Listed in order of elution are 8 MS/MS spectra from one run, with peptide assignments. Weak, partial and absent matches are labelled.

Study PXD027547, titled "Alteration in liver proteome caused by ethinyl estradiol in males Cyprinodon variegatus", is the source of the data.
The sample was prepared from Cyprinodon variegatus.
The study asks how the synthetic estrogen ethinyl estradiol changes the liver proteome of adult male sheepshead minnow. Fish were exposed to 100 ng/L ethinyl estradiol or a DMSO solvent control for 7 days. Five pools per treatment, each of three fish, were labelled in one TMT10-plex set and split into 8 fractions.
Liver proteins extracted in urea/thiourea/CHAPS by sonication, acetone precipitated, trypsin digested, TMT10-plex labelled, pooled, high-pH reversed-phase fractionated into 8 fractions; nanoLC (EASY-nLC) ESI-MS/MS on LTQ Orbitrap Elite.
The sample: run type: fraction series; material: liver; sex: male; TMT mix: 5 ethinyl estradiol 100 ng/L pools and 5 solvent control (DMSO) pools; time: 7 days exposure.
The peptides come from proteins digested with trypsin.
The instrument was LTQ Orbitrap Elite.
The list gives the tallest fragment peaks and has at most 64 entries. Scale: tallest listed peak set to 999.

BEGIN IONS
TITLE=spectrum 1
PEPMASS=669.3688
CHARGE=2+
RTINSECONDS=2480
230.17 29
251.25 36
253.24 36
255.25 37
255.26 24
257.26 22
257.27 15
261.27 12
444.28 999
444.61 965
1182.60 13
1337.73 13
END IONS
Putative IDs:
1) [TMT6plex]-AC[Carbamidomethyl]AQTGSGK[TMT6plex] | 60%
Precursor neutral mass: 1336.723 Da
Labelled peaks: 230.17 cleaved tag; 1337.73 prec+

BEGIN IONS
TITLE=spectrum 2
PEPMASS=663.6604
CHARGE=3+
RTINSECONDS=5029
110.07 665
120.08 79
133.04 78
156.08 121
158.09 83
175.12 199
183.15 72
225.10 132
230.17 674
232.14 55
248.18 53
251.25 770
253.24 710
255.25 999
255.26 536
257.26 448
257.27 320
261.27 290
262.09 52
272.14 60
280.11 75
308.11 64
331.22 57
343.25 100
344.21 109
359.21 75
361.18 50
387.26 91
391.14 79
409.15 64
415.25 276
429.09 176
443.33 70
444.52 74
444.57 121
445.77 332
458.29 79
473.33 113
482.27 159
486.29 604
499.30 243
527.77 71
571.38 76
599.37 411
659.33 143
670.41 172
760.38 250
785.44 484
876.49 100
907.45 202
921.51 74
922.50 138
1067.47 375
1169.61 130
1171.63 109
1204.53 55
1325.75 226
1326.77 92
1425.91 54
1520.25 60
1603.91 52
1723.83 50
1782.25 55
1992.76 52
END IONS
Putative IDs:
1) [TMT6plex]-NAAIAN[Deamidated]HC[Carbamidomethyl]FTC[Carbamidomethyl]PINR | 90%
Modified residues: a TMT 6/10/11-plex tag on the N-terminus, deamidation on N6, carbamidomethylation on C8 and carbamidomethylation on C11; Monoisotopic mass: 1987.9559 Da; From protein: Beta-ureidopropionase (A0A3Q2FY25); Precursor neutral mass: 1987.959 Da; Stretches of unproven order: P12-N14
Labelled peaks: 230.17 cleaved tag; 110.07 imm(H); 486.29 b3+; 785.44 b6+; 599.37 b4+; 1067.47 y8+; 415.25 b2+; 760.38 y6+; 499.30 y4+; 907.45 y7+; 175.12 y1+; 670.41 b5+; 482.27 y4-NH3+; 659.33 y5+; 922.50 b7+; 344.21 b1+; 387.26 a2+; 158.09 y1-NH3+; 458.29 a3+; 391.14 internal C[Carbamidomethyl]FT-H2O; 120.08 imm(F); 133.04 imm(C(cam)); 571.38 a4+; 409.15 internal C[Carbamidomethyl]FT; 272.14 y2-NH3+; 1204.53 y9+

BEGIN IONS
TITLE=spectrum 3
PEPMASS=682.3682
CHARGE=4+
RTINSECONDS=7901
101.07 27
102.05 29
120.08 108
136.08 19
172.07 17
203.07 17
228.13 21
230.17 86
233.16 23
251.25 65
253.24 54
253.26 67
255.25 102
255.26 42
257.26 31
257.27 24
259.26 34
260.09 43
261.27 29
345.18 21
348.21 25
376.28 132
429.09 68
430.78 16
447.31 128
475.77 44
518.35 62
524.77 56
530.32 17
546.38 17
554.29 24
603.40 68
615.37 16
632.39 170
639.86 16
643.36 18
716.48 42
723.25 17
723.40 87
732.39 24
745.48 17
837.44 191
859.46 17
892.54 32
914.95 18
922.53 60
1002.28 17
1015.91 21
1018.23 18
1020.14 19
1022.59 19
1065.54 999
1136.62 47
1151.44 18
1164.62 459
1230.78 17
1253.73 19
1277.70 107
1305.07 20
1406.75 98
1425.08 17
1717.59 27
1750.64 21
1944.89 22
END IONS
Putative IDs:
1) [TMT6plex]-LGEH[Carbamidomethyl]NIDVLEGNEQFINAAK[TMT6plex] | 70%
Precursor neutral mass: 2725.444 Da
Labelled peaks: 1065.54 b7+; 1164.62 b8+; 837.44 b5+; 632.39 y4+; 376.28 y1+; 447.31 y2+; 120.08 imm(F); 1277.70 b9+; 1406.75 b10+; 723.40 b4+; 230.17 cleaved tag; 518.35 y3+; 524.77 b7-NH3++; 1136.62 a8+; 475.77 b6++; 892.54 y6+; 102.05 imm(E); 101.07 imm(Q); 732.39 b11++; 228.13 internal NI; 745.48 y5+; 172.07 internal GN; 615.37 y4-NH3+

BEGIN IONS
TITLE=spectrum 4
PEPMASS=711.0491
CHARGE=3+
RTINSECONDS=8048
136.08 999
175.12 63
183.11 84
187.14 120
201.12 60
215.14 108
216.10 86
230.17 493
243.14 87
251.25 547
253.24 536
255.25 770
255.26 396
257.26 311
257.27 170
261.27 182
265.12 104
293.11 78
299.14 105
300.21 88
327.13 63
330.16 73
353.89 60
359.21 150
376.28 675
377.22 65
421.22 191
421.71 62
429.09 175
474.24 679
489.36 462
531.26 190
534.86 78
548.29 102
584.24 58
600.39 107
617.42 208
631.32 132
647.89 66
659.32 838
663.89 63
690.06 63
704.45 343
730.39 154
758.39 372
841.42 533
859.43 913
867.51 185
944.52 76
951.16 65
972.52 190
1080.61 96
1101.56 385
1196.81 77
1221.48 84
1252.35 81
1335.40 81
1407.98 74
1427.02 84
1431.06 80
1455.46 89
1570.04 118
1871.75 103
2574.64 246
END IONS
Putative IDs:
1) [TMT6plex]-EN[Deamidated]GQVTIEYYSQLK[TMT6plex] | 99%
Modified residues: a TMT 6/10/11-plex tag on the N-terminus, deamidation on N2 and a TMT 6/10/11-plex tag on K14; Monoisotopic mass: 2130.1250 Da; From protein: Aldehyde dehydrogenase 9 family, member A1a, tandem duplicate 2 (A0A3Q2CWT6); Precursor neutral mass: 2130.125 Da; Stretches of unproven order: none
Labelled peaks: 136.08 imm(Y); 859.43 b6+; 659.32 b4+; 474.24 b2+; 376.28 y1+; 841.42 b6-H2O+; 230.17 cleaved tag; 489.36 y2+; 1101.56 b8+; 758.39 b5+; 704.45 y4+; 617.42 y3+; 972.52 b7+; 531.26 b3+; 867.51 y5+; 730.39 a5+; 359.21 b1+; 631.32 a4+; 187.14 internal TI-CO; 215.14 internal TI; 600.39 y3-NH3+; 299.14 internal YY-CO; 265.12 internal EY-CO; 243.14 internal IE; 216.10 internal SQ; 183.11 internal VT-H2O; 293.11 internal EY; 944.52 a7+; 327.13 internal YY; 201.12 internal VT

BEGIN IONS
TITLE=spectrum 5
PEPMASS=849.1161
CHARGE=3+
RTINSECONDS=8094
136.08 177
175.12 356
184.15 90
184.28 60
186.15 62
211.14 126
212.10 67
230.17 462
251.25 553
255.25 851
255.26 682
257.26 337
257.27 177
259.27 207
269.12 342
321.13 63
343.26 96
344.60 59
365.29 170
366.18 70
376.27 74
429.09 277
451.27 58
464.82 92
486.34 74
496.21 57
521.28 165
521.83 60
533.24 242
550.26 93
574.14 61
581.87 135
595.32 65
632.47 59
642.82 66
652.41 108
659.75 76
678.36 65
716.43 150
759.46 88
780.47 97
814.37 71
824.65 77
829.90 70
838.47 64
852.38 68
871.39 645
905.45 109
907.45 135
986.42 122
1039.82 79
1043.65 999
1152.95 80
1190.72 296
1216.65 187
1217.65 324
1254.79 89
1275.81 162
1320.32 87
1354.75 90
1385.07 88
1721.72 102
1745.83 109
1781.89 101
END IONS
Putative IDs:
1) [TMT6plex]-LLK[TMT6plex]DDFLQQN[Deamidated]GYTPYDR | 90%
Modified residues: a TMT 6/10/11-plex tag on the N-terminus, a TMT 6/10/11-plex tag on K3 and deamidation on N10; Monoisotopic mass: 2544.3266 Da; Precursor neutral mass: 2544.326 Da; Stretches of unproven order: L2-D4, Y12-T13, P14-D16
Labelled peaks: 1043.65 b5+; 871.39 y7+; 230.17 cleaved tag; 175.12 y1+; 1190.72 b6+; 533.24 y4-NH3+; 136.08 imm(Y); 716.43 b8++; 986.42 y8+; 652.41 b7++; 780.47 b9++; 343.26 b1+; 550.26 y4+; 464.82 b4++; 814.37 y6+

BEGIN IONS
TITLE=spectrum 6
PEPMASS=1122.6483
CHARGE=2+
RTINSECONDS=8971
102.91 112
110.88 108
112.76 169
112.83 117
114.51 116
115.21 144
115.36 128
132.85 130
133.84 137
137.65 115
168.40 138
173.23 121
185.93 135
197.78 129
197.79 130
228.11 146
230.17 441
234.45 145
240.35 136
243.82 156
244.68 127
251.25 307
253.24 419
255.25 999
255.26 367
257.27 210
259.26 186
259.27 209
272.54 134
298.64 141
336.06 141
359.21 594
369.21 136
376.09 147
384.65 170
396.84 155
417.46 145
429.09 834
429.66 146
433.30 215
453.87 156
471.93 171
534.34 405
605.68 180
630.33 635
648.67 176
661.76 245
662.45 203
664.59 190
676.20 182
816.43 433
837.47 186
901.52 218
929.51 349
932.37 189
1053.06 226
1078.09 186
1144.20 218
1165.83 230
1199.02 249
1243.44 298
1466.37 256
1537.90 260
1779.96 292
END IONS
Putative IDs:
1) [TMT6plex]-EVGDVSILVN[Deamidated]NAGIVTGK[TMT6plex] | 25%
2) [TMT6plex]-EVGDVSILVNN[Deamidated]AGIVTGK[TMT6plex] | 20%
Precursor neutral mass: 2243.282 Da
Labelled peaks for the first candidate: 630.33 b4+; 359.21 b1+; 230.17 cleaved tag; 816.43 b6+; 534.34 y3+; 929.51 b7+; 433.30 y2+

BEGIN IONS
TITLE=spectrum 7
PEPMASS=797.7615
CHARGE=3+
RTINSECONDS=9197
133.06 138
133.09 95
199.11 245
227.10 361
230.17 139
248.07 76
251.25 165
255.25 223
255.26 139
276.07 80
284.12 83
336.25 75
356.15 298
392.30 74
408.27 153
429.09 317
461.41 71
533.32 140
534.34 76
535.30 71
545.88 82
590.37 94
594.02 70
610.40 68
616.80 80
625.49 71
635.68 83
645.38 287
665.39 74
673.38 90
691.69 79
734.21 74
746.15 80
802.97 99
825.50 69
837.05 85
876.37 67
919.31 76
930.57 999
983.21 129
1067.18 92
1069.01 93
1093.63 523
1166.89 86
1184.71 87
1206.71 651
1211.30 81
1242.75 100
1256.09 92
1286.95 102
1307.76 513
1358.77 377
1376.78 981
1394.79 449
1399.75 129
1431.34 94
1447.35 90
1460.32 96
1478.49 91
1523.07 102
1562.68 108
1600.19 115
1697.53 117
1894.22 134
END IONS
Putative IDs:
1) [TMT6plex]-K[TMT6plex]LDDYLTSPLPEEIDAN | 98%
Modified residues: a TMT 6/10/11-plex tag on the N-terminus and a TMT 6/10/11-plex tag on K1; Monoisotopic mass: 2390.2623 Da; Precursor neutral mass: 2390.263 Da; Stretches of unproven order: K1-D3, P9-L10, P11-A16
Labelled peaks: 930.57 b4+; 1376.78 b8-H2O+; 1206.71 b6+; 1093.63 b5+; 1307.76 b7+; 1394.79 b8+; 227.10 internal PE; 356.15 internal PEE; 645.38 b7-H2O++; 199.11 internal PE-CO; 408.27 b3++; 230.17 cleaved tag; 133.06 y1+; 802.97 b10++

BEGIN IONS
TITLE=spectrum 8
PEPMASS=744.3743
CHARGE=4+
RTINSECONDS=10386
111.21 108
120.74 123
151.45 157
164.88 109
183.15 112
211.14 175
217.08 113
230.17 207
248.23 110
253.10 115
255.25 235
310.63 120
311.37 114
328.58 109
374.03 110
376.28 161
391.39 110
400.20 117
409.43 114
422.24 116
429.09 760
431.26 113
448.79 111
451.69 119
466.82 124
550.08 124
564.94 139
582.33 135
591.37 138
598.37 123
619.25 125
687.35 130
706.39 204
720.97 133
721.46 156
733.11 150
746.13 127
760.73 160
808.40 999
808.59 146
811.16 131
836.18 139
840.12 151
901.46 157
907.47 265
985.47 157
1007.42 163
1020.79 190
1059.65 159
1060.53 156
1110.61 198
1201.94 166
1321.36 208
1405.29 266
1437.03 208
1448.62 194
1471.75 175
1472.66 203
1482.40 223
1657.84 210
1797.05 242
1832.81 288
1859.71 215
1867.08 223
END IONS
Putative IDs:
1) [TMT6plex]-TFNTDVPLVLMNSFN[Deamidated]TDEDTNK[TMT6plex] | 30%
2) [TMT6plex]-TFNTDVPLVLMN[Deamidated]SFNTDEDTNK[TMT6plex] | 30%
Precursor neutral mass: 2973.468 Da
Labelled peaks for the first candidate: 808.40 b5+; 907.47 b6+; 230.17 cleaved tag; 706.39 y4+; 376.28 y1+; 591.37 y3+